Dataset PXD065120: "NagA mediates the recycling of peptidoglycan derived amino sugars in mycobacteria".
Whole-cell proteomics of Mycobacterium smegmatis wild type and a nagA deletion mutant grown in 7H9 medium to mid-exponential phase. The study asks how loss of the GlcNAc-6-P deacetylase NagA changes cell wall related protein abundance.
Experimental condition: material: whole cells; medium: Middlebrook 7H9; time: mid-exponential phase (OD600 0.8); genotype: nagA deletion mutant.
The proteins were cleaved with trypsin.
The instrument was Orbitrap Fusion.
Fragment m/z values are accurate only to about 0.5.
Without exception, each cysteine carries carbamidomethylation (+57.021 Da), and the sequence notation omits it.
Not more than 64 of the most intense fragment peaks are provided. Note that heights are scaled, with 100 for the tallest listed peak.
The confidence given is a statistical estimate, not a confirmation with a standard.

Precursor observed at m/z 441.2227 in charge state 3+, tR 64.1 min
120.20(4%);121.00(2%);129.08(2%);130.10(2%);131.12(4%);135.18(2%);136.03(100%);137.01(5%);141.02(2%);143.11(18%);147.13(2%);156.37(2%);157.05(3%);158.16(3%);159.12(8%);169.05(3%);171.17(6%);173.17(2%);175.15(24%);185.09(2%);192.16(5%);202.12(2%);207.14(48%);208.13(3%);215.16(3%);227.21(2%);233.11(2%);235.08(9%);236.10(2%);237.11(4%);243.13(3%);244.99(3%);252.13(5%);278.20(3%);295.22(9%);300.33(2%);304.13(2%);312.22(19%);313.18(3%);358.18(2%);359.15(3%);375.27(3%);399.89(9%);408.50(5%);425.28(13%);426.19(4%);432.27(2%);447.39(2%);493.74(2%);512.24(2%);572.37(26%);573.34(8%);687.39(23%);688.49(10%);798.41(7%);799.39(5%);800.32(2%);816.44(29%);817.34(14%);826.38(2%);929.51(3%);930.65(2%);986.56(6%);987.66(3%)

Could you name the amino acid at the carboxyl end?
The residue is arginine (R).

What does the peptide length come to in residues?
The peptide has 11 residues.

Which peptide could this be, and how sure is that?
AYTGIEDFLHR (confidence 99%)

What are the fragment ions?
ion	m/z
imm. F	120.20
imm. Y	136.03
y1-NH3	158.16
y1	175.15
a2	207.14
b2	235.08
y2-NH3	295.22
y2	312.22
b4-H2O	375.27
y6-H2O^2	399.89
y3	425.28
y3 iso1	426.19
y8^2	493.74
y4	572.37
y4 iso1	573.34
y5	687.39
y5 iso1	688.49
y6-H2O	798.41
y6	816.44
y6 iso1	817.34
y7	929.51
y7 iso1	930.65
y8	986.56
y8 iso1	987.66

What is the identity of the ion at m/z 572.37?
Peak m/z 572.37 -> y4: the last 4 residues (FLHR), charge 1+.

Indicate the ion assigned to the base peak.
The ion observed at m/z 136.03 is imm. Y. It represents the immonium ion of tyrosine.

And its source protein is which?
Cysteine--tRNA ligase (cysS, A0R558), residues 325 to 335.